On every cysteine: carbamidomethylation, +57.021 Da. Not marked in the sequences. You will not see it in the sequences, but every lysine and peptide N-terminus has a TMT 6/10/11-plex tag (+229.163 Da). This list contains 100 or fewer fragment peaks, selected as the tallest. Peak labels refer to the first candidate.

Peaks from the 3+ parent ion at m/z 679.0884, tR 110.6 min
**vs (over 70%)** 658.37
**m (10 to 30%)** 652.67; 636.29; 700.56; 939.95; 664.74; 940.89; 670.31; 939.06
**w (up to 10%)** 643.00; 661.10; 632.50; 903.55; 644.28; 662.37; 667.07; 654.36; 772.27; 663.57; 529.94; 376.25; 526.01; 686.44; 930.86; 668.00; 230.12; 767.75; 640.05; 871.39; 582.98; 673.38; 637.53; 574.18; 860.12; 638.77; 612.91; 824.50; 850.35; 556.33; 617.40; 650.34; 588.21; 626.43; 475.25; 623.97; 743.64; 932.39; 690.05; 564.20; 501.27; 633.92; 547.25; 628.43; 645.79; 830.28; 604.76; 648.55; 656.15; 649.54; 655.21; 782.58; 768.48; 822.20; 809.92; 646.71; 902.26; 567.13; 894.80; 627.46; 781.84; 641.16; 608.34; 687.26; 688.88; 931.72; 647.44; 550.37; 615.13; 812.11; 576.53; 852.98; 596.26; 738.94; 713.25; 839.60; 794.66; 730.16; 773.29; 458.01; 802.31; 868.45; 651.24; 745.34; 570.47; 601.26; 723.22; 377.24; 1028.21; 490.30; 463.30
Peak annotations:
ion	m/z
y1	376.25
y3	636.29
y6^2	582.98
y7^2	632.50
y11^2	824.50
y12^2	860.12
b3	501.27
b4	588.21
b6	772.27
b7	871.39
b10^2	700.56
y1 13C	377.24
b6 13C	773.29
Top hit: SALSAIVNGKPYK
P(correct): 0.99
Chemical formula: C85[13C]12H162N19[15N]3O24
Precursor error: -0.6 ppm
Share of listed intensity explained: 16%
Cleavages seen: 8 of 12
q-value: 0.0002
Protein: Acyl-CoA synthetase short-chain family member 3, mitochondrial (ACSS3, Q9H6R3)
Position in protein: 653-665
Organism: Homo sapiens

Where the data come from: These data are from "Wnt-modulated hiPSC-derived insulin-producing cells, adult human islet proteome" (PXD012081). Derived from Homo sapiens. Recorded for this sample: run type: fraction series; material: hiPSC-derived pancreatic endocrine cells and adult pancreatic islets (mixed in TMT pool); extract: basic pH reversed-phase peptide fraction. The digest was prepared with trypsin. Mass spectrometer: Orbitrap Fusion. Fragmentation method: CID. MS2 resolution: low (0.5 m/z tolerance).